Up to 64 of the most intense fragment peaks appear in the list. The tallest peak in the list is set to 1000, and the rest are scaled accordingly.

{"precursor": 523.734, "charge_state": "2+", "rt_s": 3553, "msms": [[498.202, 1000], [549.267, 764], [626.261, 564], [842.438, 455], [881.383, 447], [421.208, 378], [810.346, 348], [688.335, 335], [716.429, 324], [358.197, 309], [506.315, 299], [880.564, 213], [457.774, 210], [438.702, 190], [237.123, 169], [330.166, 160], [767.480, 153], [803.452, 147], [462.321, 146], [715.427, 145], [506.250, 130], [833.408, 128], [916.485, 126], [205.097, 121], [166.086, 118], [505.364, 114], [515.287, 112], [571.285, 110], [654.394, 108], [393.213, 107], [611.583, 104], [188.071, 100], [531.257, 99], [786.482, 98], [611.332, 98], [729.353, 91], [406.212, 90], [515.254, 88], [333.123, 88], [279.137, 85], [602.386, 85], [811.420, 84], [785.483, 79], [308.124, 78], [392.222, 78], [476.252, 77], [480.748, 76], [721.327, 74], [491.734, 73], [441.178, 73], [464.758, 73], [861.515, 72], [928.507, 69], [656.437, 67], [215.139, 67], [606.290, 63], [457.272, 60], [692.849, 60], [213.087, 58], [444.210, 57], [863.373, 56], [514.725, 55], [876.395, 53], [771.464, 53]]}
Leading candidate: SYGLQGGM(ox)AF
How sure: 99%
Other possibilities: nothing close
Chemical formula: C46H67N11O15S | Calculated mass: 1045.4539 Da | Explained intensity: 43% | Backbone bonds with an ion: 6 of 9 | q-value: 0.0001 | From protein: Atlastin-3 (ATL3, Q6DD88) | Location: 222-231 | Protein's organism: Homo sapiens | Observed mass: 1045.453 Da
Interpreted peaks:
y1+ 166.09
y2+ 237.12
y4+ 441.18
y5+ 498.20
y6+ 626.26
b3+ 308.12
b4+ 421.21
b5+ 549.27
b6+ 606.29
b8+ 810.35
b9+ 881.38
b5-H2O+ 531.26
b9-H2O+ 863.37
a4+ 393.21
prec-CH4SO++ 491.73
prec-H2O++ 514.73
internal GGM(ox)A 333.12

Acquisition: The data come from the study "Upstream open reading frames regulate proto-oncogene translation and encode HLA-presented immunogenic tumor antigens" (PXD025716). The sample was prepared from Homo sapiens. Experimental condition: material: CD34-enriched hematopoietic progenitor cells from mobilized blood; clinical group: benign (no hematological malignancy); extract: HLA class I peptides (W6/32 immunoaffinity); method: nano-LC-MS/MS, Orbitrap Fusion Lumos, CID, positive. These peptides were analyzed without prior protease digestion. Fragmentation method: CID.